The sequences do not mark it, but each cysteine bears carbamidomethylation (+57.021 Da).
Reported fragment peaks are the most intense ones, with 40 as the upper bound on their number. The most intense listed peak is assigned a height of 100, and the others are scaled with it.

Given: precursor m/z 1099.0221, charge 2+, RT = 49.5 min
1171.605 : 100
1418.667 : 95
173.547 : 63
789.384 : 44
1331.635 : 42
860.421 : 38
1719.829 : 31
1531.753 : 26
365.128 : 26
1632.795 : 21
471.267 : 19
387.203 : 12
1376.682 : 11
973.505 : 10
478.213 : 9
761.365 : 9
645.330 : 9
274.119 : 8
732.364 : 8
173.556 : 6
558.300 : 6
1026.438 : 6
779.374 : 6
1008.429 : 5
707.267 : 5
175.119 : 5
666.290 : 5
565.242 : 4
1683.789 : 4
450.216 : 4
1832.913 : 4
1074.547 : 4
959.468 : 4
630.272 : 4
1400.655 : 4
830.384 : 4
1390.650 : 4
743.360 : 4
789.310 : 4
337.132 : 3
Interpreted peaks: 175.119 y1 +R, 471.267 y4 +PAQ, 558.300 y5 +S, 645.330 y6 +S, 732.364 y7 +S, 789.384 y8 +G, 860.421 y9 +A, 973.505 y10 +L, 1074.547 y11 +T, 1171.605 y12 +P, 1331.635 y13 +C, 1418.667 y14 +S, 1531.753 y15 +L, 1632.795 y16 +T, 1719.829 y17 +S, 1832.913 y18 +I, 365.128 b3 +FGC, 478.213 b4 +I, 565.242 b5 +S, 666.290 b6 +T, 779.374 b7 +L, 1026.438 b9 +SC, 1400.655 y14-18, 761.365 b7-18, 1008.429 b9-18, 1390.650 b13-18, 337.132 a3, 450.216 a4, 274.119 internal CI
Peptide: FGCISTLSCPTLAGSSSPAQR, confident
Monoisotopic mass: 2196.0303 Da
Precursor mass error: -0.3 ppm
Matched intensity: 82%
Cleavages seen: 16 of 20
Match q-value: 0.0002
Protein match: Protein mono-ADP-ribosyltransferase PARP9 (Parp9, Q8CAS9)
Residues whose order the peaks leave open: F1-C3, P18-Q20

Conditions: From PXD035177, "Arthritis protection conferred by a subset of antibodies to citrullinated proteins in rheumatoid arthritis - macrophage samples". Source species: Mus musculus. The sample: material: macrophage protein extract; treatment: LPS stimulation overnight; dose: 500 ng/ml LPS; extract: immunoprecipitation with biotinylated monoclonal antibody. Proteins were proteolysed with trypsin. The fragmentation method was HCD, and the measurements were made on Orbitrap Fusion Lumos.